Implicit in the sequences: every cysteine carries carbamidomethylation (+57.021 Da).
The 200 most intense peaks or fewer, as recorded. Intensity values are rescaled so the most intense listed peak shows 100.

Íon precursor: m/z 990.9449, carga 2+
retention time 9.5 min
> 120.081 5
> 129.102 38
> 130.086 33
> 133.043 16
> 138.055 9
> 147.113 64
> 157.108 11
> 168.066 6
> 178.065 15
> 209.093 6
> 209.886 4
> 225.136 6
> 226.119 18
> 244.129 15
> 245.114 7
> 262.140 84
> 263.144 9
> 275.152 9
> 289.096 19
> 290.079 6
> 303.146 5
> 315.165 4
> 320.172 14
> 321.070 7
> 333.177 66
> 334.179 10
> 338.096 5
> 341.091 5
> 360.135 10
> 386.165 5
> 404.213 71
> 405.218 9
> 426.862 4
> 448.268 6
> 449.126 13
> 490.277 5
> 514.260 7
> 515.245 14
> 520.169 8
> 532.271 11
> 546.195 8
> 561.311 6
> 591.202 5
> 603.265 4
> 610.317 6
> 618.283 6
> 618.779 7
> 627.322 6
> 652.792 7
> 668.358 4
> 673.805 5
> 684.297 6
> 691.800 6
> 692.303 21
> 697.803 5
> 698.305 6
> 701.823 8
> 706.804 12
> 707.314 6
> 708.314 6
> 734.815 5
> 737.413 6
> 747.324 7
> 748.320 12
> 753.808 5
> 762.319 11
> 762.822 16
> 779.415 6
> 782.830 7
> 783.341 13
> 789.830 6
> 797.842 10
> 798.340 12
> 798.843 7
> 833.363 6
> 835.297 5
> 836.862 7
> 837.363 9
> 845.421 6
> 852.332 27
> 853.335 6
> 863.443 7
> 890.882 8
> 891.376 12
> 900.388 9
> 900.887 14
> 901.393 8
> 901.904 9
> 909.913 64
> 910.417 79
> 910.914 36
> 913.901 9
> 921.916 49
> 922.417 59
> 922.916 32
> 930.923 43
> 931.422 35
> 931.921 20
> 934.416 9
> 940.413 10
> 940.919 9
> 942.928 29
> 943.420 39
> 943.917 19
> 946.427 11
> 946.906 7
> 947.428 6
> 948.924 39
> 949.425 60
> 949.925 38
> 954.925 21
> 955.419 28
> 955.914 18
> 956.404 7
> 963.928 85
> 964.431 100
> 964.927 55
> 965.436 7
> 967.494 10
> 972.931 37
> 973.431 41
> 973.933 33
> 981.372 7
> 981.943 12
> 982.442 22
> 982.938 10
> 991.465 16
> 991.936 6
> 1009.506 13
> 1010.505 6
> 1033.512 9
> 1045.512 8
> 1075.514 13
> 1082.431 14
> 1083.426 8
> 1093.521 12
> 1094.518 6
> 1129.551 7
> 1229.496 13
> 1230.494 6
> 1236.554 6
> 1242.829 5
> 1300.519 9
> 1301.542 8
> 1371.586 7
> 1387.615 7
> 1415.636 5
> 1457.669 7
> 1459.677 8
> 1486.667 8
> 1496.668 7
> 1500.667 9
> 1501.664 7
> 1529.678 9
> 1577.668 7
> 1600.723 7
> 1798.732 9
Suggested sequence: RYK[Hex]AAFTECCQAADK
Reliability: 0.70
Peak identities: 147.11: y1, 262.14: y2, 333.18: y3, 404.21: y4, 532.27: y5, 692.30: y6, 852.33: y7, 981.37: y8, 1082.43: y9, 1229.50: y10, 1300.52: y11, 1371.59: y12, 320.17: b2, 610.32: b3, 1129.55: b8, 1577.67: b11, 129.10: y1-H2O, 130.09: y1-NH3, 244.13: y2-H2O, 245.11: y2-NH3, 315.17: y3-H2O, 514.26: y5-H2O, 515.25: y5-NH3, 835.30: y7-NH3, 303.15: b2-NH3, 981.94: p-H2O^2+, 982.44: p-NH3^2+, 360.14: internal CQA, 386.17: internal QAAD, 449.13: internal CCQ, 120.08: imm(F), 133.04: imm(C(cam)), 263.14: y2 isotope, 334.18: y3 isotope, 405.22: y4 isotope, 853.34: y7 isotope, 982.94: p-NH3^2+ isotope, 1083.43: y9 isotope, 1230.49: y10 isotope

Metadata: Sample from Homo sapiens. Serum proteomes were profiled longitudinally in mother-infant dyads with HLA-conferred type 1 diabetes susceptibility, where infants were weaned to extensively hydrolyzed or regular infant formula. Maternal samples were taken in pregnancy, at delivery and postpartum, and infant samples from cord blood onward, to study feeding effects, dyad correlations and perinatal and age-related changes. Experimental condition: material: cord blood serum; clinical group: HLA-conferred type 1 diabetes risk; time: birth. Cleavage enzyme: trypsin. The instrument in this experiment was Q Exactive HF; ions were fragmented by HCD.